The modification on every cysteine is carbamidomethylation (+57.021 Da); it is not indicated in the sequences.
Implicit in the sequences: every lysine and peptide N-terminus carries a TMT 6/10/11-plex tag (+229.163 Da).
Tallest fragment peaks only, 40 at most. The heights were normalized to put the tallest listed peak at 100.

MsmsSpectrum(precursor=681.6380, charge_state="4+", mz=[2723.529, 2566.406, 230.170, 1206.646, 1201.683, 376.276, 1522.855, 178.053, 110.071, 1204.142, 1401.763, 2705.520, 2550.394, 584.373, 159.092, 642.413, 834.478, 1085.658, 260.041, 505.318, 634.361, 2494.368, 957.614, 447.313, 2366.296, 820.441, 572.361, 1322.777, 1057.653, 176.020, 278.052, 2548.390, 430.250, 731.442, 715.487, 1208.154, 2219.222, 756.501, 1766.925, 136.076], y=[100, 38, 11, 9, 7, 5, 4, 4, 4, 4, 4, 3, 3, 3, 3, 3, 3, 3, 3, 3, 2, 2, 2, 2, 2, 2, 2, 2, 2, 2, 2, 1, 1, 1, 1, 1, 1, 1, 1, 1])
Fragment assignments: [(230.170, "tag ion"), (376.276, "y1"), (505.318, "y2"), (634.361, "y3"), (715.487, "b2"), (834.478, "y5"), (957.614, "b4"), (1201.683, "b6"), (1322.777, "y7"), (1401.763, "b8"), (1522.855, "y9"), (1766.925, "y11"), (2219.222, "b13"), (2366.296, "y14"), (2723.529, "precursor")]
ID: QKLEEDAEMKSLEEK
P(correct): 99%
Also possible: none in contention
Elemental formula: C107[13C]16H207N23[15N]4O38S; Monoisotopic mass: 2722.5234 Da; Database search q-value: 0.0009; Organism: Homo sapiens; Observed mass: 2722.523 Da; Residues whose order the peaks leave open: L3-E4, E5-D6, A7-E8, M9-K10, S11-L12

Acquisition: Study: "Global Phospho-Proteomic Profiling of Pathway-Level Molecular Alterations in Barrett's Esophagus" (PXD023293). Sample: Homo sapiens. Experimental condition: material: esophageal biopsy; multiplexed: Barrett's esophagus, paired adjacent normal and non-Barrett's control biopsies. The proteins underwent trypsin digestion. The data come from Q Exactive HF-X. Note that fragments of known charge are reported as if singly charged.